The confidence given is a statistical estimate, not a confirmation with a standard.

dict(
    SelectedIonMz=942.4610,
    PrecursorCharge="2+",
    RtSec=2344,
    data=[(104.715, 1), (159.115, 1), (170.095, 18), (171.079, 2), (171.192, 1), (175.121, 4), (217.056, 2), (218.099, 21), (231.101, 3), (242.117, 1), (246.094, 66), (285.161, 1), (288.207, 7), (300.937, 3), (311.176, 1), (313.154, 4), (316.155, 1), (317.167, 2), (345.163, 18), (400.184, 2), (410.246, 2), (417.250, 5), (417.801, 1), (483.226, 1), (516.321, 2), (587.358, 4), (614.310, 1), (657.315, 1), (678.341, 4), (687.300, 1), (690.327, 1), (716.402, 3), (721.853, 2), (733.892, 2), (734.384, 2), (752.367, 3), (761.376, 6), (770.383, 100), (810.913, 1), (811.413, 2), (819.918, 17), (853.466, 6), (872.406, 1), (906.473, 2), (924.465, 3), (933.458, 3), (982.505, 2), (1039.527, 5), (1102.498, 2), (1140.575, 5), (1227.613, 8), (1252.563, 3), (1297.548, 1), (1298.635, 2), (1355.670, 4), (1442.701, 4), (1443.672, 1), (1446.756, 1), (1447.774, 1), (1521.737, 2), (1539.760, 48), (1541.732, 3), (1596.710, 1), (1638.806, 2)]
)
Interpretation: [Carbamidomethyl]-GMVPSGASTGEHEAVELR, leaning, 65% or GM[Carbamidomethyl]VPSGASTGEHEAVELR, doubtful, 5%
The peaks do not settle the modification site.
Measured neutral mass: 1882.907 Da
Explained peaks (best match): 175.12 -> y(1), 288.21 -> y(2), 417.25 -> y(3), 516.32 -> y(4), 587.36 -> y(5), 716.40 -> y(6), 853.47 -> y(7), 982.51 -> y(8), 1039.53 -> y(9), 1140.58 -> y(10), 1227.61 -> y(11), 614.31 -> y(11)^2, 1298.64 -> y(12), 1355.67 -> y(13), 678.34 -> y(13)^2, 1442.70 -> y(14), 721.85 -> y(14)^2, 1539.76 -> y(15), 770.38 -> y(15)^2, 819.92 -> y(16)^2, 246.09 -> b(2), 345.16 -> b(3), 657.32 -> b(7), 1297.55 -> b(13), 1596.71 -> b(16), 1521.74 -> y(15)-H2O, 761.38 -> y(15)-H2O^2, 810.91 -> y(16)-H2O^2, 811.41 -> y(16)-NH3^2, 218.10 -> a(2), 317.17 -> a(3), 933.46 -> precursor-H2O^2, 242.12 -> internal PSG, 313.15 -> internal PSGA

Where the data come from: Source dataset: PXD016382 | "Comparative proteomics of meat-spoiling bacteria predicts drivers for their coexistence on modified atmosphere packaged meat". Experimental condition: material: bacterial cells; medium: meat simulation medium; time: exponential growth phase. Digest: trypsin. Spectra from Q Exactive HF-X, fragmentation method HCD.